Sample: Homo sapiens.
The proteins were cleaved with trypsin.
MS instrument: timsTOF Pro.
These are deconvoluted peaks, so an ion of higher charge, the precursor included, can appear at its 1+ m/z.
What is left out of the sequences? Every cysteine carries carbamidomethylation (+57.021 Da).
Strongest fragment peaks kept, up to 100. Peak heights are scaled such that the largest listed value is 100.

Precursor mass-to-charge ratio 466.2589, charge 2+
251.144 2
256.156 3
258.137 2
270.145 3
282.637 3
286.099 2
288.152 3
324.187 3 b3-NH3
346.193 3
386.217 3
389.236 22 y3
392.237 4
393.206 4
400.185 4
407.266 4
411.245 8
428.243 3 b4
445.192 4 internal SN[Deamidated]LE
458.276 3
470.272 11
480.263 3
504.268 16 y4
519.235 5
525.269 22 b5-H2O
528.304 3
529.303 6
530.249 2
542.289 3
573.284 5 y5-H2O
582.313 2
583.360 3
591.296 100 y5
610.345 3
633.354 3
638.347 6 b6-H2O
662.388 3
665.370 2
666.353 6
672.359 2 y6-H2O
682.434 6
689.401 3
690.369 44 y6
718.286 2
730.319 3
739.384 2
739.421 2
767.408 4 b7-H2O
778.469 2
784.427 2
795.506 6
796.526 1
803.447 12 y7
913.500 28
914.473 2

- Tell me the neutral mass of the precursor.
  The neutral mass is 930.503 Da, from (m/z − 1.00728) × 2.

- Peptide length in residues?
  It contains 8 residues.

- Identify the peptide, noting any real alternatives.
  QLVSN[Deamidated]LEK 0.99

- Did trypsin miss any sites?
  No missed cleavages.

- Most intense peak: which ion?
  The peak at m/z 591.296 is the ion y5, which here means the last 5 residues (SNLEK), charge 1+.